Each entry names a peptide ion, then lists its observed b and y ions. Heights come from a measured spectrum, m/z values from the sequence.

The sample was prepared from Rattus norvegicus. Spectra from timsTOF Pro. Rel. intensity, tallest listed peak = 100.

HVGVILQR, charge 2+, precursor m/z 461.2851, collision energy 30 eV
237.135	18	b(2)+
303.178	28	y(2)+
393.224	15	b(4)+
416.262	14	y(3)+
506.309	6	b(5)+
529.346	12	y(4)+
619.393	14	b(6)+
628.414	13	y(5)+
685.436	98	y(6)+
747.451	17	b(7)+
784.504	100	y(7)+

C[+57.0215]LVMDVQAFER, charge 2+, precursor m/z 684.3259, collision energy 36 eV
274.122	100	b(2)+
304.162	40	y(2)+
373.190	42	b(3)+
451.230	52	y(3)+
522.267	52	y(4)+
619.258	48	b(5)+
650.326	49	y(5)+
718.326	91	b(6)+
749.394	31	y(6)+
864.421	96	y(7)+
995.461	82	y(8)+
1094.530	18	y(9)+

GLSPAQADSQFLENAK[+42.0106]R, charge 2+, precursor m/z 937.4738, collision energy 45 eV
416.262	14	y(3)+
426.235	92	b(5)+
530.305	61	y(4)+
554.293	78	b(6)+
625.330	100	b(7)+
659.347	83	y(5)+
740.357	39	b(8)+
772.431	68	y(6)+
827.389	71	b(9)+
919.500	95	y(7)+
955.448	43	b(10)+
1047.558	76	y(8)+
1134.590	54	y(9)+
1215.600	12	b(12)+
1249.617	89	y(10)+
1320.654	61	y(11)+
1448.713	39	y(12)+

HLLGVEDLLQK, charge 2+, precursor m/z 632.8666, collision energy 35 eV
251.150	52	b(2)+
364.234	100	b(3)+
501.340	70	y(4)+
520.324	58	b(5)+
616.366	48	y(5)+
649.367	32	b(6)+
745.409	43	y(6)+
764.394	79	b(7)+
877.478	49	b(8)+
901.499	31	y(8)+
990.562	43	b(9)+
1014.583	59	y(9)+
1118.620	29	b(10)+
1127.667	18	y(10)+

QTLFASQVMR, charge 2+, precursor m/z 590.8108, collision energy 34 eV
405.228	49	y(3)+
533.286	84	y(4)+
561.303	65	b(5)+
620.318	49	y(5)+
691.356	100	y(6)+
838.424	95	y(7)+
951.508	75	y(8)+
1052.556	22	y(9)+

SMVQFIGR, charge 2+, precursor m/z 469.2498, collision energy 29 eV
219.080	84	b(2)+
232.140	31	y(2)+
345.224	39	y(3)+
492.293	45	y(4)+
620.352	100	y(5)+
719.420	91	y(6)+

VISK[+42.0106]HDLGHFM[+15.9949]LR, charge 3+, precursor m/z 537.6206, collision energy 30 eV
213.160	33	b(2)+
304.182	22	b(5)++
360.187	54	y(5)++
435.238	22	y(3)+
445.239	31	y(7)++
502.753	26	y(8)++
515.277	28	b(9)++
571.282	67	y(9)++
582.307	48	y(4)+
588.812	29	b(10)++
607.356	18	b(5)+
656.335	39	y(10)++
699.851	100	y(11)++
719.366	19	y(5)+
722.383	31	b(6)+
756.393	31	y(12)++
776.387	10	y(6)+
889.471	18	y(7)+
892.489	11	b(8)+
1004.498	3	y(8)+